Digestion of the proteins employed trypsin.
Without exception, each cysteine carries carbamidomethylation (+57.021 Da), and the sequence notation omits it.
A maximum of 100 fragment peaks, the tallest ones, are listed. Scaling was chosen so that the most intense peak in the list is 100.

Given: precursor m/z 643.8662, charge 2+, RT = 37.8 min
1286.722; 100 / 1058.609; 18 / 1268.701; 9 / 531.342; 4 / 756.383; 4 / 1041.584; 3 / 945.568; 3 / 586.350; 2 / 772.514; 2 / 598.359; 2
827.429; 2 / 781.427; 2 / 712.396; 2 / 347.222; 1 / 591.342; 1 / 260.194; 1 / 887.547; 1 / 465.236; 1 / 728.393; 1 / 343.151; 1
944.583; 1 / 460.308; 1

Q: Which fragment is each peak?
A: 260.194 (y2+) | 347.222 (y3+) | 460.308 (y4+) | 531.342 (y5+) | 772.514 (y7+) | 887.547 (y8+) | 944.583 (y9+) | 1058.609 (y10+) | 586.350 (y11++) | 343.151 (b3+) | 756.383 (b7+) | 827.429 (b8+) | 1041.584 (y10-NH3+) | 1286.722 (p+)

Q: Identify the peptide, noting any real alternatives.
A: DINGDKIALSLK (high, 99%)